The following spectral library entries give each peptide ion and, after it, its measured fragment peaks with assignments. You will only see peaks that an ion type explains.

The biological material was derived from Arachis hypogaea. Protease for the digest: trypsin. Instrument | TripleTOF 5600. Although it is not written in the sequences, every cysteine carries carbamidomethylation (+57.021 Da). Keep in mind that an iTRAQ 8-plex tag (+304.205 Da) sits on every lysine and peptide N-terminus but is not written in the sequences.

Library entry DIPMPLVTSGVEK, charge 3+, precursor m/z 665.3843
(420.237,999) b1;(451.325,596) y1;(533.321,765) b2;(562.361,261) y2-H2O
(580.351,292) y2;(630.364,322) b3;(736.463,258) y4;(761.424,726) b4
(971.559,243) b6
Assignment confidence: 99%

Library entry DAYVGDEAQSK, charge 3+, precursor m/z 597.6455
(102.056,71) E immonium;(136.077,254) Y immonium;(173.057,117) int GD;(217.080,64) int DE-CO
(245.074,89) int DE;(305.208,115) tag ion;(420.229,577) b1;(451.320,340) y1
(463.277,102) a2;(491.272,576) b2;(538.337,332) y2;(626.338,297) a3
(648.399,88) y3-H2O;(649.380,145) y3-NH3;(654.334,999) b3;(666.409,157) y3
(737.442,60) y4;(753.412,201) b4;(810.437,96) b5;(925.442,238) b6
(1054.490,174) b7
Assignment confidence: 99%